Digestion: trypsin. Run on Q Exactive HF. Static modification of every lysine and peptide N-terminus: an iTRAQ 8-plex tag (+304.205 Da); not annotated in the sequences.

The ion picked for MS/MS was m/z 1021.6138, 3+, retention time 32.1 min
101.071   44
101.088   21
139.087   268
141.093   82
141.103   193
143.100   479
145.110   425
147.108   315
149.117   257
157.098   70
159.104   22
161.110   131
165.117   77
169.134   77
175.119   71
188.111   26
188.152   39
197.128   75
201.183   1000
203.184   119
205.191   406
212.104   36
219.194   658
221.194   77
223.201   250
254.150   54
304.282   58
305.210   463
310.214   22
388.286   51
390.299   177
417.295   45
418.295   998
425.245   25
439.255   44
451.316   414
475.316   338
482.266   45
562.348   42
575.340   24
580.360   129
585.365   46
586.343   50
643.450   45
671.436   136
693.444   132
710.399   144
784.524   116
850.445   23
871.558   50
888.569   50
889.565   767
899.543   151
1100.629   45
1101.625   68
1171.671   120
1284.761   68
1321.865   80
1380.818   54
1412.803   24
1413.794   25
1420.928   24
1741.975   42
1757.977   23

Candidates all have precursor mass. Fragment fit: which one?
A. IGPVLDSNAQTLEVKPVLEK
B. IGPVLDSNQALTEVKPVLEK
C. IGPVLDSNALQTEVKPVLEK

IGPVLDSNALQTEVKPVLEK (C).

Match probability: 0.99
Labelled peaks:
immonium Q: 101.07
internal GPV: 254.15
intact tag: 305.21
internal PVL: 310.21
a(1): 390.30
b(1): 418.30
internal PVLE: 439.26
y(1): 451.32
b(2): 475.32
y(2)-H2O: 562.35
y(2): 580.36
b(4): 671.44
y(3): 693.44
b(5): 784.52
y(5)-H2O: 871.56
y(5): 889.57
b(6): 899.54
b(8): 1100.63
b(9): 1171.67
b(10): 1284.76
y(6): 1321.87
b(11): 1412.80
b(11) iso1: 1413.79
y(7): 1420.93
b(14): 1741.98